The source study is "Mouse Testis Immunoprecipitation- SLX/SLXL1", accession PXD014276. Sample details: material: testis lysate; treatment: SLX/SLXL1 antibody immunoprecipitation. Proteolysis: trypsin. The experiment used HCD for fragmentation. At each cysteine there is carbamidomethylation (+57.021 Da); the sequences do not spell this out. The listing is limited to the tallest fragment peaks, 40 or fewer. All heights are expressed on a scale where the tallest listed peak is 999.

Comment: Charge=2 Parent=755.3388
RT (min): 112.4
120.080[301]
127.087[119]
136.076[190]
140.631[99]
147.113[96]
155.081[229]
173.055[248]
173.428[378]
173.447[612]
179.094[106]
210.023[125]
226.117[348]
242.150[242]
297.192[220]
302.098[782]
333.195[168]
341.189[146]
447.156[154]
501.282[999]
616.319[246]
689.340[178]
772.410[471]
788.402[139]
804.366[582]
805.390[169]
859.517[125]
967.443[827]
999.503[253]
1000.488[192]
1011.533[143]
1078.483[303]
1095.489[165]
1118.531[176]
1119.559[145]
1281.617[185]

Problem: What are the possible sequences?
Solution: DGELQYN(deam)GMPAWK - 99%

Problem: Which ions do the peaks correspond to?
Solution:
136.08,imm Y
147.11,y1+
173.06,b2+
242.15,internal LQ
302.10,b3+
333.20,y2+
501.28,y4+
689.34,y6+
804.37,y7+
967.44,y8+
1078.48,y9-NH3+
1095.49,y9+

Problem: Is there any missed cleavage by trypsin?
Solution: No missed cleavages.

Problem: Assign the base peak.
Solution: m/z 501.282 is due to y4+, that is, the last 4 residues (PAWK), charge 1+.

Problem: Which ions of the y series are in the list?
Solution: y1, y2, y4, y6, y7, y8 and y9.

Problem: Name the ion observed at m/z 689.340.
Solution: The ion y6+ gives the peak at m/z 689.340; it corresponds to the last 6 residues (GMPAWK), charge 1+.